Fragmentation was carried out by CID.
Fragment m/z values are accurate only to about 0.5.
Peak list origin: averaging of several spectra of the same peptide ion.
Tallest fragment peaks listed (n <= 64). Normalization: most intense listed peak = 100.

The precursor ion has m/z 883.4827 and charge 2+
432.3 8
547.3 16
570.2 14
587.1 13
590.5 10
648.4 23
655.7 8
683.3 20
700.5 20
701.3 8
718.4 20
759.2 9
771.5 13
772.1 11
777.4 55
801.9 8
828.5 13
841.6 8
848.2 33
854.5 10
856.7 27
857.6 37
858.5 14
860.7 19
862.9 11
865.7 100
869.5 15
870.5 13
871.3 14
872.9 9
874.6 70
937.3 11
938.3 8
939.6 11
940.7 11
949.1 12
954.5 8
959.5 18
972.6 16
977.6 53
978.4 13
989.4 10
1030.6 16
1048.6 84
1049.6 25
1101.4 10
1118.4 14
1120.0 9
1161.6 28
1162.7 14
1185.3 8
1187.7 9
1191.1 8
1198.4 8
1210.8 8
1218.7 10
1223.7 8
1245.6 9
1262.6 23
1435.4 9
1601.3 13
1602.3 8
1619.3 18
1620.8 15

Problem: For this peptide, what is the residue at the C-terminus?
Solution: That is lysine (K).

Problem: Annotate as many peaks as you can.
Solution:
mz,ion
432.3,y4
547.3,y5 +D
648.4,y6 +T
777.4,y7 +E
977.6,y9 +SL
1048.6,y10 +A
1161.6,y11 +I
1262.6,y12 +T
718.4,b6
959.5,y9-H2O
771.5,b7-H2O
972.6,b9-NH3
874.6,precursor-H2O++
978.4,y9 isotope
1049.6,y10 isotope
1162.7,y11 isotope

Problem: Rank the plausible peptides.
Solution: QVYLTIASLETDTALK, 99%

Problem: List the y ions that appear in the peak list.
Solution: y4, y5, y6, y7, y9, y10, y11 and y12.